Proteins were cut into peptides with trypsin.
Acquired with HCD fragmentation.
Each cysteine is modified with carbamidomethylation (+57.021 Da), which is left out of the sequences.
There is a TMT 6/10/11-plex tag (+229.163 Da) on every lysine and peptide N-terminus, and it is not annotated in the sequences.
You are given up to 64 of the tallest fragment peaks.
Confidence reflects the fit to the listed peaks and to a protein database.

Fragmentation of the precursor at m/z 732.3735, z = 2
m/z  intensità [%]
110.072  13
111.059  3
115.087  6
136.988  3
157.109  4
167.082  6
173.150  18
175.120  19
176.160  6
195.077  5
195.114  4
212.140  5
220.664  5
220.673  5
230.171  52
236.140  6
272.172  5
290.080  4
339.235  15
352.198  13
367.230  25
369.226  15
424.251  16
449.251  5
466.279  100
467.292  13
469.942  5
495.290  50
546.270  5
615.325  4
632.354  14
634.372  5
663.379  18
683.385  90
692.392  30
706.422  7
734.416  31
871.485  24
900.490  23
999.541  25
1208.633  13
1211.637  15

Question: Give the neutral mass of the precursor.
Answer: Evaluating 2 × (m/z − 1.00728) gives 1462.732 Da.

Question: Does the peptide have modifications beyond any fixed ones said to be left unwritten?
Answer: Yes. What should be reported: phosphorylation on S8.

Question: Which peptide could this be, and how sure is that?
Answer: {"HGAPAAPS(ph)PPPR": 0.99}

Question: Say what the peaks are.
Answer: 466.279 y(4), 683.385 precursor-H3PO4++, 230.171 cleaved tag, 495.290 b(3), 734.416 b(6), 999.541 y(11)-H3PO4, 367.230 b(1), 871.485 y(9)-H3PO4, 900.490 b(8)-H3PO4, 175.120 y(1), 663.379 b(5), 424.251 b(2), 369.226 y(3), 339.235 a(1), 632.354 y(6)-H3PO4, 110.072 imm. H, 352.198 y(3)-NH3, 467.292 a(3), 706.422 a(6), 449.251 y(4)-NH3, 272.172 y(2), 195.114 int(PP), 157.109 y(1)-H2O